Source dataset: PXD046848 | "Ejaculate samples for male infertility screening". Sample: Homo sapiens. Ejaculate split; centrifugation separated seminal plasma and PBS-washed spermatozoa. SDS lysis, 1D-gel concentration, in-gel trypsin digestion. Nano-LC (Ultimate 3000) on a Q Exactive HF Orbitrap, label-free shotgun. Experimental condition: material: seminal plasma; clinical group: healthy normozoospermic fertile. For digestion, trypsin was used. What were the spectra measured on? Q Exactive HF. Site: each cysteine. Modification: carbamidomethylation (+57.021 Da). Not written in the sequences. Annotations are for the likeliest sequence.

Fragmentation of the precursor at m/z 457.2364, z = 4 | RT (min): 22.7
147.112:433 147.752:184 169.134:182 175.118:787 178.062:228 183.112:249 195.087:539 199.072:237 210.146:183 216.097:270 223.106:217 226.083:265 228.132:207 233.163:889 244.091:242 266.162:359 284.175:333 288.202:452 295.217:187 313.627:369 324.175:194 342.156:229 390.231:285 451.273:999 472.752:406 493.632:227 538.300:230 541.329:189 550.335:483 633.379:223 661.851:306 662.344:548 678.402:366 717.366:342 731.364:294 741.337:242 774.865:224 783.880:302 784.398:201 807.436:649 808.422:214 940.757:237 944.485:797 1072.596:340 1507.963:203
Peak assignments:
y1: 175.118
y2: 288.202
y3: 451.273
y4: 550.335
y5: 678.402
y6: 807.436
y7: 944.485
y7^2: 472.752
y8: 1072.596
y10^2: 661.851
y11-18^2: 717.366
y12-17^2: 774.865
a2: 233.163
NE-28 internal: 216.097
NE-18 internal: 226.083
LN internal: 228.132
NE internal: 244.091
KH internal: 266.162
Likeliest peptide: FLNESYKHEQVYIR [99%]
Mods: none; Theoretical neutral mass: 1824.9159 Da; Precursor error: +0.3 ppm; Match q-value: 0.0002; Observed mass: 1824.916 Da